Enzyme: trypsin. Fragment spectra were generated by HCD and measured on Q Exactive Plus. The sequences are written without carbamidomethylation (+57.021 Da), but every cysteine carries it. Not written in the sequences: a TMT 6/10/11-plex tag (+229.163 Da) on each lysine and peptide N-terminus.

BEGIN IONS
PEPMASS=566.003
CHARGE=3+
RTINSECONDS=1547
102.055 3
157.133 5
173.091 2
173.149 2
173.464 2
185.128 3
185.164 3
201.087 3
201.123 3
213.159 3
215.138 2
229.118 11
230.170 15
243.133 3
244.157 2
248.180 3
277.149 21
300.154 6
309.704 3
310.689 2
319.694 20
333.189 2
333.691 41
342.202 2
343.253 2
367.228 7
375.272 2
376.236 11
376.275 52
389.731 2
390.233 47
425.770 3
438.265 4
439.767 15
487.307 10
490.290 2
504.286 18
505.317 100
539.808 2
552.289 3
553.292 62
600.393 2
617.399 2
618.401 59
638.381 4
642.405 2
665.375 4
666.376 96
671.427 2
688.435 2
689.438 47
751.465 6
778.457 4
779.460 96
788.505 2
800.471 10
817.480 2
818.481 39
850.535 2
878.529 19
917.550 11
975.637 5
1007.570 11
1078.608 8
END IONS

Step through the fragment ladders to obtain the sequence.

Precursor at m/z 566.003 and 3+, hence neutral mass 1694.987 Da.

y-ion series, C-terminus onward, starting at 19.018 (water plus a proton):
y1 376.275: +357.257 = K(+229.16)
y2 505.317: +129.042 = E
y3 618.401: +113.084 = L/I
y4 689.438: +71.037 = A
y5 818.481: +129.043 = E
y6 917.550: +99.069 = V
MH+ minus the last y ion: 778.44 = a gap, not read here

Start at 1.007 (a proton) and follow the b series from the N-terminus:
b1 367.228: +366.221 = H with the terminal +229.16
b2 438.265: +71.037 = A
b3 553.292: +115.027 = D
b4 666.376: +113.084 = L/I
b5 779.460: +113.084 = L/I
b6 878.529: +99.069 = V
b7 1007.570: +129.041 = E
b8 1078.608: +71.038 = A
Delta (MH+ - H2O - last b): 599.38 = a gap, not read here

matched_peptide = HADILVEALEK; calculated_mass = 1694.997 Da. The steps do not tell L from I, so the letters chosen there are not shown by the ladders.

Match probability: 0.99
Fragment annotation: y1 at 376.275 | y2 at 505.317 | y3 at 618.401 | y3^2 at 309.704 | y4 at 689.438 | y5 at 818.481 | y6 at 917.550 | b1 at 367.228 | b2 at 438.265 | b3 at 553.292 | b3^2 at 277.149 | b4 at 666.376 | b4^2 at 333.691 | b5 at 779.460 | b5^2 at 390.233 | b6 at 878.529 | b6^2 at 439.767 | b7 at 1007.570 | b7^2 at 504.286 | b8 at 1078.608 | b8^2 at 539.808 | y2-H2O at 487.307 | y2-H2O^2 at 244.157 | y3-H2O at 600.393 | y4-H2O at 671.427 | y5-H2O at 800.471 | a4 at 638.381 | a5 at 751.465 | a6 at 850.535 | internal-AL-CO at 157.133 | internal-EA-CO at 173.091 | internal-AL at 185.128 | internal-LV-CO at 185.164 | internal-EA at 201.087 | internal-DI-CO at 201.123 | internal-LV at 213.159 | internal-LE-CO at 215.138 | internal-DI at 229.118 | internal-LE at 243.133 | internal-ADI at 300.154 | internal-DIL at 342.202 | imm E at 102.055 | cleaved tag at 230.170